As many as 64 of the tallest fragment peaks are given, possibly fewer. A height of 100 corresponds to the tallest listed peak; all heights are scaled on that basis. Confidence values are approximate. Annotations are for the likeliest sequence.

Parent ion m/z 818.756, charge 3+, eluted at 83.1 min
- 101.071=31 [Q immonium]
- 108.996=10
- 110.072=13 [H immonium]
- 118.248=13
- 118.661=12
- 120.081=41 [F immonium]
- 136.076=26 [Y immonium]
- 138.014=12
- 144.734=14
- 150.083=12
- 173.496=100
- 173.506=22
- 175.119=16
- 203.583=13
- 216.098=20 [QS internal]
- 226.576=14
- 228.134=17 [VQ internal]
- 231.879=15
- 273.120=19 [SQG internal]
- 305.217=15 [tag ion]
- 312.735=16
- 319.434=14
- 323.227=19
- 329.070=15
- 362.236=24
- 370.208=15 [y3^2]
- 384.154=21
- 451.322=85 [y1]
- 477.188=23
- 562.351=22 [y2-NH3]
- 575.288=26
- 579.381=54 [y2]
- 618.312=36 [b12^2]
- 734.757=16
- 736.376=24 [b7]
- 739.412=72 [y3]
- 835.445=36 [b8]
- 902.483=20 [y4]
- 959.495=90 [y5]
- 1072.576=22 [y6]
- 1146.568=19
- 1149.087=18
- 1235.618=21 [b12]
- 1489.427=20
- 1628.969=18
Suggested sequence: SAQLQHAVQSQGFIGYC(+57.02)QK(+304.21) (secure)
Mods: carbamidomethylation on C17 and a TMTpro tag on K19; Calculated mass: 2453.2446 Da; Matched intensity: 57%; Organism: Mus musculus

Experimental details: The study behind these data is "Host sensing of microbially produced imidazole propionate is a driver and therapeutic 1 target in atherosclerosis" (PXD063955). Sampled organism(s): Mus musculus. The protein sample was treated with trypsin for digestion. The peptide ions were fragmented by HCD; the mass spectrometer was Orbitrap Fusion.